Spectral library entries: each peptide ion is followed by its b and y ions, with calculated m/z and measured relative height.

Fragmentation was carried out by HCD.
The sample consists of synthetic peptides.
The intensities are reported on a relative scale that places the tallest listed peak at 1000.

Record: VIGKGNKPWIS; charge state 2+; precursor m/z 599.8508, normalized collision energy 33
<peaks>
(106.050 71) y1
(213.160 728) b2
(219.134 261) y2
(270.181 122) b3
(397.748 13) b8^2+
(398.276 54) b4
(405.213 39) y3
(455.298 73) b5
(465.264 202) y8^2+
(490.787 161) b9^2+
(493.775 797) y9^2+
(502.266 474) y4
(547.329 192) b10^2+
(550.317 559) y10^2+
(569.341 84) b6
(630.361 121) y5
(697.436 188) b7
(744.404 52) y6
(794.488 51) b8
(801.425 528) y7
(929.520 120) y8
(980.568 118) b9
(986.542 1000) y9
(1099.626 45) y10
</peaks>

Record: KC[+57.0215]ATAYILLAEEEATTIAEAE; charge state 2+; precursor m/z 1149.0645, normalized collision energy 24
<peaks>
(148.060 78) y1
(219.098 244) y2
(348.140 150) y3
(419.177 466) y4
(532.255 496) b5
(532.261 496) y5
(633.309 227) y6
(695.318 337) b6
(734.357 113) y7
(782.390 375) b14^2+
(805.394 146) y8
(808.402 835) b7
(832.914 118) b15^2+
(883.438 221) b16^2+
(921.486 746) b8
(939.979 351) b17^2+
(975.498 489) b18^2+
(1034.570 1000) b9
(1040.019 673) b19^2+
(1063.479 131) y10
(1075.538 732) b20^2+
(1105.607 593) b10
(1192.522 170) y11
(1234.650 280) b11
(1263.559 219) y12
(1376.643 126) y13
</peaks>

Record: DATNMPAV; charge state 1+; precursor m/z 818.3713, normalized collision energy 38
<peaks>
(118.086 23) y1
(187.071 650) b2
(189.123 212) y2
(286.176 1000) y3
(288.119 315) b3
(402.162 149) b4
(417.217 78) y4
(533.202 153) b5
</peaks>

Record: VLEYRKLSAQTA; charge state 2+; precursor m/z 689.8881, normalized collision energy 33
<peaks>
(191.103 575) y2
(213.160 1000) b2
(319.161 137) y3
(342.202 244) b3
(390.198 17) y4
(451.777 34) b7^2+
(477.230 14) y5
(495.293 55) b8^2+
(505.266 20) b4
(519.291 155) y9^2+
(530.811 69) b9^2+
(583.812 154) y10^2+
(594.840 322) b10^2+
(640.354 314) y11^2+
(645.364 190) b11^2+
(661.367 155) b5
(718.409 57) y7
(789.462 215) b6
(902.546 385) b7
(989.578 183) b8
(1037.574 201) y9
(1060.615 434) b9
(1166.616 431) y10
(1188.674 311) b10
(1279.700 82) y11
</peaks>

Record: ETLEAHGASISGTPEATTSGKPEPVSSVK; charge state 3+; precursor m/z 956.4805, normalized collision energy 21
<peaks>
(147.113 165) y1
(473.224 160) b4
(616.366 142) y6
(681.320 549) b6
(694.375 186) y14^2+
(807.423 451) y16^2+
(809.379 297) b8
(842.462 689) y8
(886.457 239) y18^2+
(929.973 341) y19^2+
(986.515 133) y20^2+
(1009.495 242) b10
(1013.490 216) b21^2+
(1027.578 237) y10
(1030.031 646) y21^2+
(1065.550 308) y22^2+
(1094.061 1000) y23^2+
(1114.610 158) y11
(1126.537 191) b23^2+
(1162.590 661) y24^2+
(1198.109 252) y25^2+
(1254.596 244) b13
(1262.630 196) y26^2+
(1361.164 188) b28^2+
</peaks>

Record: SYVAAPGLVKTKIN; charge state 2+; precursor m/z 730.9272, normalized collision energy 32
<peaks>
(133.061 98) y1
(246.145 70) y2
(251.103 744) b2
(350.171 675) b3
(374.240 49) y3
(421.208 438) b4
(436.782 20) y8^2+
(475.287 72) y4
(485.308 429) y9^2+
(492.245 133) b5
(520.827 146) y10^2+
(556.345 65) y11^2+
(603.382 148) y5
(605.880 68) y12^2+
(664.900 30) b13^2+
(702.451 83) y6
(815.535 32) y7
(872.556 66) y8
(969.609 1000) y9
(1040.646 181) y10
(1087.615 28) b11
(1111.683 211) y11
(1210.752 60) y12
(1215.710 42) b12
</peaks>

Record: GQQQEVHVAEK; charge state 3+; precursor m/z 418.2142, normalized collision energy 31
<peaks>
(147.113 853) y1
(186.087 1000) b2
(276.155 408) y2
(292.164 508) y5^2+
(341.698 267) y6^2+
(347.193 787) y3
(406.219 209) y7^2+
(446.261 809) y4
(583.320 865) y5
(682.388 296) y6
(811.431 477) y7
</peaks>

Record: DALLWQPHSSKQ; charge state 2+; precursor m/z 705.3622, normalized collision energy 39
<peaks>
(147.076 238) y1
(187.071 737) b2
(275.171 114) y2
(300.155 1000) b3
(342.177 15) y6^2+
(362.203 81) y3
(413.239 126) b4
(449.235 253) y4
(555.788 15) y9^2+
(568.280 72) b10^2+
(586.294 304) y5
(599.319 60) b5
(683.347 979) y6
(811.406 24) y7
(997.485 122) y8
(1110.569 67) y9
</peaks>

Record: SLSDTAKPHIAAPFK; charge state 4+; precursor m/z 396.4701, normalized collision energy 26
<peaks>
(147.113 243) y1
(196.121 12) y3^2+
(201.123 352) b2
(288.155 17) b3
(294.181 91) y2
(313.163 10) b9^3+
(323.700 55) y6^2+
(374.536 11) b11^3+
(391.234 515) y3
(392.229 165) y7^2+
(394.233 267) y11^3+
(398.216 20) b12^3+
(432.575 154) y12^3+
(440.756 310) y8^2+
(461.586 1000) y13^3+
(469.241 76) b9^2+
(499.280 79) y14^3+
(504.230 10) b5
(504.803 222) y9^2+
(525.783 14) b10^2+
(533.308 597) y5
(540.322 234) y10^2+
(561.301 54) b11^2+
(590.846 737) y11^2+
(596.820 77) b12^2+
(646.392 200) y6
(648.359 421) y12^2+
(691.875 322) y13^2+
(783.451 42) y7
(880.504 459) y8
(1008.599 15) y9
</peaks>